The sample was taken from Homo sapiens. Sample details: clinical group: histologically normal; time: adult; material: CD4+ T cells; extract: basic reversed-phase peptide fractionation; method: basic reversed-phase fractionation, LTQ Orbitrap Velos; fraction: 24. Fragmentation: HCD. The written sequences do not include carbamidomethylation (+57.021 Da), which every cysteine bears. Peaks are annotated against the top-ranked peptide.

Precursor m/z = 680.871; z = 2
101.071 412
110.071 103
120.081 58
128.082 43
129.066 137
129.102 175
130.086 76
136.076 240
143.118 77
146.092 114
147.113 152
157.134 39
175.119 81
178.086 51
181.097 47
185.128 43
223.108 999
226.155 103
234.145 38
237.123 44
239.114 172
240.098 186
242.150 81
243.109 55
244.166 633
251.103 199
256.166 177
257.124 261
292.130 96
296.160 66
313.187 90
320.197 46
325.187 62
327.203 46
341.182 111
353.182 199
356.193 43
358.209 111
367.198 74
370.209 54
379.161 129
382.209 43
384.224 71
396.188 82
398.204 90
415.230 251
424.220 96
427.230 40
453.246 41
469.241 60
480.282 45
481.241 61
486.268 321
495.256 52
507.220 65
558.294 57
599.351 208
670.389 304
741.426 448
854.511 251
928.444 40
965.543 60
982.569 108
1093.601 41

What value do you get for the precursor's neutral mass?
1359.727 Da [(m/z − 1.00728) × 2].

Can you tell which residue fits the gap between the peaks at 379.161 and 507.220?
That is a gap of 128.059, so it matches glutamine (Q) (residue mass 128.059).

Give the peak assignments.
imm(Q) = 101.071 | internal-AG = 129.066 | y1-H2O = 129.102 | y1-NH3 = 130.086 | imm(Y) = 136.076 | y1 = 147.113 | internal-LA-CO = 157.134 | internal-LA = 185.128 | a2 = 223.108 | y2-H2O = 226.155 | internal-QL = 242.150 | internal-AGN = 243.109 | y2 = 244.166 | b2 = 251.103 | internal-LAA = 256.166 | internal-QQ = 257.124 | internal-YQ = 292.130 | internal-QLA = 313.187 | internal-AALA = 327.203 | y3-NH3 = 341.182 | internal-LAGN = 356.193 | y3 = 358.209 | internal-QQL = 370.209 | b3 = 379.161 | internal-QLAA = 384.224 | y4-NH3 = 398.204 | y4 = 415.230 | y5-NH3 = 469.241 | y5 = 486.268 | b4 = 507.220 | y6 = 599.351 | y7 = 670.389 | y8 = 741.426 | y9 = 854.511 | y10-NH3 = 965.543 | y10 = 982.569 | y11-NH3 = 1093.601

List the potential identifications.
SYQQLAALAGNPK, probability 0.99

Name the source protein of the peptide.
Methylated-DNA--protein-cysteine methyltransferase (MGMT, P16455), residues 113 to 125.

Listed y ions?
y1, y2, y3, y4, y5, y6, y7, y8, y9 and y10.